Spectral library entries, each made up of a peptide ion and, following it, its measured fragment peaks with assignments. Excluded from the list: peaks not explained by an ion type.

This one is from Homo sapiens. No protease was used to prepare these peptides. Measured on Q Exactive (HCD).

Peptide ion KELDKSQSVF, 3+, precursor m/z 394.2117
(84.045,6%) imm(E-H2O)
(84.081,17%) imm(K-NH3)
(86.097,27%) imm(L/I)
(88.040,5%) imm(D)
(101.071,3%) imm(Q)
(102.055,3%) imm(E)
(120.081,100%) imm(F)
(166.086,31%) y1+
(240.134,4%) b2-H2O+
(371.230,2%) b3+
(449.736,3%) b8-H2O++
(450.231,2%) b8-NH3++
(458.739,2%) b8++
(486.259,4%) b4+
(499.264,11%) b9-H2O++
(614.352,1%) b5+
(701.380,1%) b6+
Confidence: 99%

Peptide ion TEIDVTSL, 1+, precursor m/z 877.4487
(72.081,19%) imm(V)
(84.045,3%) imm(E-H2O)
(86.097,31%) imm(L/I)
(102.055,4%) imm(E)
(132.102,5%) y1+
(189.087,10%) int. TS
(201.123,12%) y2-H2O+
(203.103,13%) a2+
(215.102,11%) int. DV
(219.133,12%) y2+
(229.118,9%) int. ID
(231.098,90%) b2+
(243.133,5%) int. EI
(298.140,11%) int. DVT-H2O
(316.150,23%) int. DVT
(320.181,17%) y3+
(328.186,15%) int. IDV
(340.152,5%) int. EID-H2O
(344.181,24%) b3+
(358.160,11%) int. EID
(401.241,5%) y4-H2O+
(419.250,6%) y4+
(429.234,18%) int. IDVT
(431.214,5%) a4+
(441.198,19%) b4-H2O+
(457.228,7%) int. EIDV
(459.209,100%) b4+
(516.267,7%) y5-H2O+
(530.282,31%) a5+
(534.276,4%) y5+
(540.267,33%) b5-H2O+
(558.277,45%) b5+
(641.313,18%) b6-H2O+
(659.324,20%) b6+
(728.346,10%) b7-H2O+
(746.355,6%) b7+
(859.447,5%) precursor-H2O+
Confidence: 99%